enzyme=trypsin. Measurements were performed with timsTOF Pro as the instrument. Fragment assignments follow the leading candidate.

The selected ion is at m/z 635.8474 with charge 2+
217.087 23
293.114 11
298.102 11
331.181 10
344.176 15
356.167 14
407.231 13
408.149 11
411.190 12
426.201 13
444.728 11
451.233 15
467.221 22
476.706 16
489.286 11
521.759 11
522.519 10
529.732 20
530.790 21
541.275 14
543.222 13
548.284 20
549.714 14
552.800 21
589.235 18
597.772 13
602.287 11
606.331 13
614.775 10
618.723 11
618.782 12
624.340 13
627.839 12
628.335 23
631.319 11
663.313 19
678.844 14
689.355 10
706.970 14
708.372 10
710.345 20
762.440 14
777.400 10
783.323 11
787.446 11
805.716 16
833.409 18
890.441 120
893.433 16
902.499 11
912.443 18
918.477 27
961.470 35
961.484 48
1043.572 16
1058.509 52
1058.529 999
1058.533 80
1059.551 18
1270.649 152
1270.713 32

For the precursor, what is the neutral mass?
The calculation (m/z − 1.00728) × 2 returns 1269.680 Da.

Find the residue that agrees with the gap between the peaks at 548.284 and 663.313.
Difference 115.029, in line with aspartate (D) (residue mass 115.027).

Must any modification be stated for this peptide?
No, nothing to report.

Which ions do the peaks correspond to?
331.181 is y3-H2O, 548.284 is y5, 663.313 is y6, 833.409 is y8, 890.441 is y9, 961.484 is y10, 1058.529 is y11

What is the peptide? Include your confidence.
1. LVPAGGLDAQAMK - 0.99

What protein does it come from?
GumN superfamily protein (CCNA_00734, A0A0H3C655), residues 170 to 182.

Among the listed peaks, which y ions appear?
y5, y6, y8, y9, y10 and y11.

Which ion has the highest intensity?
Assignment for m/z 1058.529: y11, i.e. the last 11 residues (PAGGLDAQAMK), charge 1+.